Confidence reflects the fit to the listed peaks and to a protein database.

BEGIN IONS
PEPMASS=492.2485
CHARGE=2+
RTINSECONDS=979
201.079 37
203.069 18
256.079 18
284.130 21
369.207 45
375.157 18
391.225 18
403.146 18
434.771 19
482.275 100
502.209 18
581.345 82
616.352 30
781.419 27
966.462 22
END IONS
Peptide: DSAEVLGHR (probable)
Modifications: none; Formula: C40H66N14O15; Calculated mass: 982.4832 Da; Precursor error: -0.8 ppm; Cleavages seen: 3 of 8; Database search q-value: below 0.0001; Protein match: Glutamate carboxypeptidase 2 (Folh1, O35409); Protein's organism: Mus musculus; Measured neutral mass: 982.482 Da
Peak annotations: 482.275 y(4), 581.345 y(5), 781.419 y(7), 203.069 b(2), 391.225 y(7) 2+, 403.146 b(4), 502.209 b(5)

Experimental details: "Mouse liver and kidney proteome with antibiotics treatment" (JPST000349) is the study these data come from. The biological material was derived from Mus musculus. Proteolysis: trypsin. Acquisition instrument: TripleTOF 5600.